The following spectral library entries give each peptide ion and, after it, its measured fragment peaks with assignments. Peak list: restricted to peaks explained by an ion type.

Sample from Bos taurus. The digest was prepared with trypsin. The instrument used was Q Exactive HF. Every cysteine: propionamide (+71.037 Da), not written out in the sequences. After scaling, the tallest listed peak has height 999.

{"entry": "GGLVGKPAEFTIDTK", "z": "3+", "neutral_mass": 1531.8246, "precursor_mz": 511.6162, "peaks": [[115.050,46,"b2"],[120.081,298,"imm F"],[129.102,999,"y1-H2O"],[130.086,82,"y1-NH3"],[141.102,96,"int. PA-CO"],[143.118,77,"int. GL-CO"],[147.113,150,"y1"],[169.097,140,"int. PA"],[171.112,37,"int. GL"],[185.165,161,"int. LV-CO"],[186.124,545,"int. GK"],[200.139,132,"a3"],[213.160,43,"int. LV"],[228.134,561,"b3"],[230.149,51,"y2-H2O"],[248.160,500,"y2"],[285.192,80,"int. VGK"],[298.139,120,"int. PAE"],[299.207,94,"a4"],[327.202,44,"b4"],[363.188,112,"y3"],[445.204,53,"int. PAEF"],[476.271,106,"y4"],[502.261,73,"y9-H2O++"],[546.255,52,"int. PAEFT"],[575.311,51,"y10++"],[577.323,154,"y5"],[603.822,136,"y11++"],[644.348,36,"y12-H2O++"],[653.353,191,"y12++"],[724.389,140,"y6"],[809.445,73,"b9"],[853.428,80,"y7"],[924.466,99,"y8"],[1003.507,94,"y9-H2O"],[1021.518,746,"y9"]]}
Est. probability: 99%

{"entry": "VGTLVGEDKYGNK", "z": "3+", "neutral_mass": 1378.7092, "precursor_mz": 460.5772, "peaks": [[129.102,506,"a2"],[130.086,148,"y1-NH3"],[141.065,94,"int. GT-H2O"],[147.113,226,"y1"],[157.097,463,"b2"],[159.075,134,"int. GT"],[187.143,428,"int. TL-CO"],[215.138,222,"int. TL"],[254.150,739,"int. GTL-H2O"],[258.145,121,"b3"],[272.160,200,"int. GTL"],[318.178,165,"y3"],[362.679,142,"y6++"],[455.715,351,"y8++"],[481.239,189,"y4"],[505.250,695,"y9++"],[561.792,329,"y10++"],[612.311,145,"y11++"],[631.820,465,"y12-H2O++"],[640.828,296,"y12++"],[853.400,158,"y7"],[910.425,999,"y8"],[1009.493,431,"y9"]]}
Est. probability: 99%

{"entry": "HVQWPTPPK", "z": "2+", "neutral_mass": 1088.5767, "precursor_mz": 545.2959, "peaks": [[84.045,96,"imm Q-NH3"],[84.081,201,"imm K-NH3"],[101.071,70,"imm Q"],[110.071,629,"imm H"],[129.103,308,"y1-H2O"],[130.086,90,"y1-NH3"],[147.112,142,"y1"],[209.139,479,"a2"],[226.154,69,"y2-H2O"],[237.134,393,"b2"],[244.165,363,"y2"],[341.218,999,"y3"],[347.182,206,"b3-H2O"],[365.193,112,"b3"],[366.188,47,"b6-H2O++"],[375.187,81,"b6++"],[418.230,197,"y7-H2O++"],[523.280,87,"a4"],[536.293,74,"prec-H2O++"],[536.786,87,"prec-NH3++"],[539.318,81,"y5"],[551.271,185,"b4"],[725.398,66,"y6"],[731.362,163,"b6-H2O"],[749.368,147,"b6"],[836.423,108,"y7-NH3"],[853.456,119,"y7"],[952.533,75,"y8"]]}
Est. probability: 99%

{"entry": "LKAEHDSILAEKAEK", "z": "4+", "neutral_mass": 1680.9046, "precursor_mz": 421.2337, "peaks": [[129.102,999,"y1-H2O"],[130.086,122,"y1-NH3"],[147.113,140,"y1"],[347.193,94,"y3"],[391.196,40,"b7++"],[394.730,67,"y7++"],[400.220,58,"int. AEKA"],[414.224,55,"y11+++"],[447.738,40,"b8++"],[475.287,56,"y4"],[480.915,106,"y13+++"],[620.831,54,"y11++"],[675.368,227,"y6"],[764.352,40,"b7-NH3"],[781.383,59,"b7"],[788.454,137,"y7"],[894.460,42,"b8"]]}
Est. probability: 99%